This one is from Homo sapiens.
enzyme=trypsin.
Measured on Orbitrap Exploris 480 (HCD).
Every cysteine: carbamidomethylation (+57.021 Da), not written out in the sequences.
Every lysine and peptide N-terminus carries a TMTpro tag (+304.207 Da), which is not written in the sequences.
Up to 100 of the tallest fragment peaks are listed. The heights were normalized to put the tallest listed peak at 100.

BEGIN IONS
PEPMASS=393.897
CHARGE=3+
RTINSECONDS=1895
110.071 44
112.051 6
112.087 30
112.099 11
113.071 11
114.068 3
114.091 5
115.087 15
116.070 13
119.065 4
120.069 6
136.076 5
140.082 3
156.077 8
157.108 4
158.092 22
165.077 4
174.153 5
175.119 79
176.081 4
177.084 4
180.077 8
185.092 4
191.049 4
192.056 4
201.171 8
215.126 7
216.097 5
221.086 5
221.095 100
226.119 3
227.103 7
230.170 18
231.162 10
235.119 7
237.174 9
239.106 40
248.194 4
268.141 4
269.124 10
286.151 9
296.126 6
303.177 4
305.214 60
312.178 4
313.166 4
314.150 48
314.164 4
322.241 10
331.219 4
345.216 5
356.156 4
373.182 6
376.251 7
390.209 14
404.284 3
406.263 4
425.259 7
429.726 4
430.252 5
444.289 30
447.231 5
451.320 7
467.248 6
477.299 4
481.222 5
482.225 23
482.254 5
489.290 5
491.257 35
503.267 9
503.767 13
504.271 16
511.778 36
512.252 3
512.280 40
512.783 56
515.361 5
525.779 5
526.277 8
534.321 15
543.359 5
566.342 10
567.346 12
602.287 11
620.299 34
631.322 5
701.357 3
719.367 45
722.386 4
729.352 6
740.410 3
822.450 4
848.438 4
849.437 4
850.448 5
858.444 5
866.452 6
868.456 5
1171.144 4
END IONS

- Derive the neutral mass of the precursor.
  In daltons, 1178.669, from (m/z − 1.00728) × 3.

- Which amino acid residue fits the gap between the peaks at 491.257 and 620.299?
  With a residue mass of 129.043, glutamate (E) matches the gap of 129.042.

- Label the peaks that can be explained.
  175.12 y1+, 303.18 y2+, 390.21 y3+, 491.26 y4+, 620.30 y5+, 719.37 y6+, 231.16 b1++, 345.22 b3++, 157.11 y1-H2O+, 158.09 y1-NH3+, 286.15 y2-NH3+, 373.18 y3-NH3+, 602.29 y5-H2O+, 701.36 y6-H2O+, 543.36 b2-NH3+, 430.25 b5-H2O++, 112.09 R-NH3 immonium, 305.21 cleaved tag

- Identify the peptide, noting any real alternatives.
  RVETSQR
Confidence in the match: near certain